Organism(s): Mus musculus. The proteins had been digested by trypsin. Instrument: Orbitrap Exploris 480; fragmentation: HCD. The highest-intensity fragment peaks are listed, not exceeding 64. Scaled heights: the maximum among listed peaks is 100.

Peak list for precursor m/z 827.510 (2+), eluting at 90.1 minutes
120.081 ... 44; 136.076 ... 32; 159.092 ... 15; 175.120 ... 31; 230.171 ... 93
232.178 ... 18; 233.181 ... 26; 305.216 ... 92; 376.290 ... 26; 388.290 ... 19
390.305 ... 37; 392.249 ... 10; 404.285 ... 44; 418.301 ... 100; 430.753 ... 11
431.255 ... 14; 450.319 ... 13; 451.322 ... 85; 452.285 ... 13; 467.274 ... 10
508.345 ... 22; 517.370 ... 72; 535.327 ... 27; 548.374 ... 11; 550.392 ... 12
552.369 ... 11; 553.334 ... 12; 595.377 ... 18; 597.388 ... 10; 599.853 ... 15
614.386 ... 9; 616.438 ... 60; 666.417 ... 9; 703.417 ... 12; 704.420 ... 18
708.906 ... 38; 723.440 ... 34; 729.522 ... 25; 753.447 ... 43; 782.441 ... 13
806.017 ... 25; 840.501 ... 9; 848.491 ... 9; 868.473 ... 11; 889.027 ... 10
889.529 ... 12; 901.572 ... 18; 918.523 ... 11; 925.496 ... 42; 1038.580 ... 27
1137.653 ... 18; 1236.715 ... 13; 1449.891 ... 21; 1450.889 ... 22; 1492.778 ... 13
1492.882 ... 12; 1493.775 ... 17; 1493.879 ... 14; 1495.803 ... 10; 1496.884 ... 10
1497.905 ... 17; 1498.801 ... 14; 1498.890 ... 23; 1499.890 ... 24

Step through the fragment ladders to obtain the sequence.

From precursor m/z 827.510 and charge 2+, the neutral mass comes to 1653.005 Da.

From a start of water plus a proton (19.018), the y ions read from the C-terminal end:
y1 451.322: +432.304 = K(+304.21)
y2 508.345: +57.023 = G
y3 595.377: +87.032 = S
y5 753.447: +158.070 = possibly A + S, or G + T (order not shown)
y6 868.473: +115.026 = D
y7 925.496: +57.023 = G
y8 1038.580: +113.084 = L/I
y9 1137.653: +99.073 = V
y10 1236.715: +99.062 = V
End of the y ladder to MH+: 417.30 = L/I with the terminal +304.21

b series read N-terminus first; origin at a proton (1.007):
b1 418.301: +417.294 = L/I with the terminal +304.21
b2 517.370: +99.069 = V
b3 616.438: +99.068 = V
b4 729.522: +113.084 = L/I
b6 901.572: +172.050 = possibly D + G (order not shown)

That gives (tmtpro)-LVVLGD{158.070}SGK(tmtpro); these steps do not settle the rest. Any L could be I.

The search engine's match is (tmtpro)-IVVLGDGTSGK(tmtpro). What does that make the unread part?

158.070 = GT (calculated 158.069)
The whole peptide comes to 1652.996 Da, against 1653.005 measured.

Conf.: very strong
Annotated peaks: whole tag (305.216), a1 (390.305), b1 (418.301), y1 (451.322), y2 (508.345), b2 (517.370), y3 (595.377), b3 (616.438), b4 (729.522), y5 (753.447), y6 (868.473), b6 (901.572), y7 (925.496), y8 (1038.580), y9 (1137.653), y10 (1236.715)